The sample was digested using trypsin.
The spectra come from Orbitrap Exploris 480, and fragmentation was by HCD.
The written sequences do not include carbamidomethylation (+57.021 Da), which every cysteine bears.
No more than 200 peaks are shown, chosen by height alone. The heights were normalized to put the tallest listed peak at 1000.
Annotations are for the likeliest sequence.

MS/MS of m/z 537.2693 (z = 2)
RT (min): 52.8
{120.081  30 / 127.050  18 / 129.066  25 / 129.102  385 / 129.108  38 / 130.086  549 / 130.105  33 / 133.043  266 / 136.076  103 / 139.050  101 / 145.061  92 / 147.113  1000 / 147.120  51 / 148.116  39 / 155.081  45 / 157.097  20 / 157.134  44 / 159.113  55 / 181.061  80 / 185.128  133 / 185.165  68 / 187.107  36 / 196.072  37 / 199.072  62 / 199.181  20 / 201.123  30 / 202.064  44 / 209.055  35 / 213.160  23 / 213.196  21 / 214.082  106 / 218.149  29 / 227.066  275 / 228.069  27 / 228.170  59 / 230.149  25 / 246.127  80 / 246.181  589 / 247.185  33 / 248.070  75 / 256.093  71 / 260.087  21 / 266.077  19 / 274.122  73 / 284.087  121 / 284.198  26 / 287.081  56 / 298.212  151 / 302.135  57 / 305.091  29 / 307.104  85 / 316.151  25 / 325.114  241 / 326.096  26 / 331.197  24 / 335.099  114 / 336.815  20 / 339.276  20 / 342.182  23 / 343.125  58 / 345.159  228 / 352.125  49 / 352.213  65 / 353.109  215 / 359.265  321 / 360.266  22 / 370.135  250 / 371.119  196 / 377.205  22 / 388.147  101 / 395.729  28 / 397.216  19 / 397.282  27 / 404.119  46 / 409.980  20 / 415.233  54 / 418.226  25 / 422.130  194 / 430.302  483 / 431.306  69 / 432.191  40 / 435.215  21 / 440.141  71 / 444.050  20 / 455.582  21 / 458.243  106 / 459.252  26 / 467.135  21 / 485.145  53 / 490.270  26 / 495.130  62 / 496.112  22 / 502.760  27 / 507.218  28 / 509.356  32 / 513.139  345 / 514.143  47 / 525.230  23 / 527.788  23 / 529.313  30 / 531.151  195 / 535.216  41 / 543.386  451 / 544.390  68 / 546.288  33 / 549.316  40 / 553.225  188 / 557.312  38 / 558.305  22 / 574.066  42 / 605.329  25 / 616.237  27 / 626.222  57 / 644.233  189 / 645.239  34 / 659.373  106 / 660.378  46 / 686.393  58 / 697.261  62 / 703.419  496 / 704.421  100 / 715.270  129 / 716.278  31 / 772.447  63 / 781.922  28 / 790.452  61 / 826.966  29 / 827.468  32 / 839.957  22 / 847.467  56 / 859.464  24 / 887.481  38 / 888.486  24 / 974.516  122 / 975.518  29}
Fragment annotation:
147.113,y(1)
246.181,y(2)
359.265,y(3)
430.302,y(4)
543.386,y(5)
703.419,y(6)
352.213,y(6)++
790.452,y(7)
395.729,y(7)++
847.467,y(8)
227.066,b(2)
284.087,b(3)
371.119,b(4)
531.151,b(5)
644.233,b(6)
715.270,b(7)
129.102,y(1)-H2O
130.086,y(1)-NH3
228.170,y(2)-H2O
686.393,y(6)-NH3
415.233,y(8)-H2O++
209.055,b(2)-H2O
266.077,b(3)-H2O
353.109,b(4)-H2O
513.139,b(5)-H2O
626.222,b(6)-H2O
697.261,b(7)-H2O
199.072,a(2)
256.093,a(3)
343.125,a(4)
616.237,a(6)
127.050,GS-H2O internal
145.061,GS internal
157.134,LA-CO internal
185.128,LA internal
185.165,LV-CO internal
213.160,LV internal
246.127,CL-CO internal
248.070,SC internal
260.087,DGS internal
274.122,CL internal
284.198,ALV internal
287.081,GSC-H2O internal
298.212,LAL internal
305.091,GSC internal
345.159,CLA internal
397.282,LALV internal
432.191,SCLA internal
458.243,CLAL internal
133.043,imm. C(cam)
130.105,y(1)-H2O iso1
148.116,y(1) iso1
228.069,b(2) iso1
247.185,y(2) iso1
360.266,y(3) iso1
431.306,y(4) iso1
514.143,b(5)-H2O iso1
544.390,y(5) iso1
645.239,b(6) iso1
704.421,y(6) iso1
716.278,b(7) iso1
Peptide candidates:
#1 (-18.01)-EDGSCLALVK (moderate)
Precursor neutral mass: 1072.524 Da